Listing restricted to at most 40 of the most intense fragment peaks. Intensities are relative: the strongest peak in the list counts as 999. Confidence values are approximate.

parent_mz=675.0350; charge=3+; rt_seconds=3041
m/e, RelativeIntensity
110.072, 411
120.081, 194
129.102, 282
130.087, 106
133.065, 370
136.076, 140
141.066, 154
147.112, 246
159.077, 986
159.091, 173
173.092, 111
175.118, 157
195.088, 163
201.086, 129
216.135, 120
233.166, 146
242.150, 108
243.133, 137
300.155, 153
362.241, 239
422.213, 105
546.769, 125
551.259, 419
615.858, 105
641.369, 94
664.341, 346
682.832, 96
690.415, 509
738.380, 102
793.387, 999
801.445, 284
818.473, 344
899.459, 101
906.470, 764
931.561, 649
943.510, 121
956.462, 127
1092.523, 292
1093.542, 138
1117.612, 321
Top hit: HGVQELEIE(cam)LQSQLSKK [good]
Calculated mass: 2022.0746 Da; Precursor mass error: +4.2 ppm; Intensity explained: 70%; Backbone bonds with an ion: 12 of 16; Protein: Keratin, type I cytoskeletal 9 (KRT9, P35527); Taxon: Homo sapiens; Observed mass: 2022.083 Da
Fragment assignments:
110.072	immonium H
129.102	y1-H2O
130.087	y1-NH3
147.112	y1
195.088	b2
216.135	SK internal
242.150	LQ internal
243.133	EL internal
300.155	IE(cam) internal
362.241	y3
422.213	b4
546.769	b9²⁺
551.259	b5
615.858	y10²⁺
664.341	b6
690.415	y6
793.387	b7
801.445	y13²⁺
818.473	y7
906.470	b8
931.561	y8
943.510	y16²⁺
1092.523	b9
1117.612	y9

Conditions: Sample species: Homo sapiens. Enzyme used for proteolysis: trypsin. Fragmentation by HCD; spectra measured on Q Exactive.